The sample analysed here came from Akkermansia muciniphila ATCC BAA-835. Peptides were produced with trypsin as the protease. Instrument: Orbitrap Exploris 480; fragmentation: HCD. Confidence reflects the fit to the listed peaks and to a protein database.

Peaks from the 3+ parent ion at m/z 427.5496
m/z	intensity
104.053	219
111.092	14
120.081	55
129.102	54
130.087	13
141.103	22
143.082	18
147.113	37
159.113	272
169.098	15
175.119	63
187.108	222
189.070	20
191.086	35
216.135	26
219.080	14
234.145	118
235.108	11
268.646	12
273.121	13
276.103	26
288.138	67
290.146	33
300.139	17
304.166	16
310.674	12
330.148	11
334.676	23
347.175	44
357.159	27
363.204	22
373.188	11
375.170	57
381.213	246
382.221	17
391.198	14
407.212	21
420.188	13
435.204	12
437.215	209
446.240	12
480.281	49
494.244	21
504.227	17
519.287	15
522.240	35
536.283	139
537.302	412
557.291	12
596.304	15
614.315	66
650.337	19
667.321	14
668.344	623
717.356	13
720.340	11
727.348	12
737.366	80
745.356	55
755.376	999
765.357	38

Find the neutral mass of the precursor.
1279.627 Da, which is the difference m/z − 1.00728 multiplied by 3.

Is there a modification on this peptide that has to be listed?
The answer is no.

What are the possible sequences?
KLADEGMVFDR - secure

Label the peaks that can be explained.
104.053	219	imm. M
111.092	14	unassigned
120.081	55	imm. F
129.102	54	unassigned
130.087	13	unassigned
141.103	22	unassigned
143.082	18	unassigned
147.113	37	unassigned
159.113	272	unassigned
169.098	15	unassigned
175.119	63	y1
187.108	222	unassigned
189.070	20	unassigned
191.086	35	unassigned
216.135	26	unassigned
219.080	14	unassigned
234.145	118	unassigned
235.108	11	unassigned
268.646	12	y4^2
273.121	13	y2-17
276.103	26	unassigned
288.138	67	unassigned
290.146	33	y2
300.139	17	unassigned
304.166	16	unassigned
310.674	12	unassigned
330.148	11	unassigned
334.676	23	unassigned
347.175	44	unassigned
357.159	27	unassigned
363.204	22	unassigned
373.188	11	unassigned
375.170	57	unassigned
381.213	246	unassigned
382.221	17	unassigned
391.198	14	unassigned
407.212	21	unassigned
420.188	13	y3-17
435.204	12	unassigned
437.215	209	y3
446.240	12	unassigned
480.281	49	unassigned
494.244	21	unassigned
504.227	17	unassigned
519.287	15	unassigned
522.240	35	unassigned
536.283	139	y4
537.302	412	unassigned
557.291	12	b5
596.304	15	b6-18
614.315	66	b6
650.337	19	unassigned
667.321	14	y5
668.344	623	unassigned
717.356	13	a7
720.340	11	unassigned
727.348	12	b7-18
737.366	80	unassigned
745.356	55	b7
755.376	999	unassigned
765.357	38	unassigned
Apparently also in the isolation window: VSMGVFSK, charge 2, m/z 427.73; its peaks: 147.113 is y1 | 187.108 is b2 | 234.145 is y2 | 375.170 is b4 | 381.213 is y3 | 480.281 is y4 | 537.302 is y5 | 668.344 is y6 | 755.376 is y7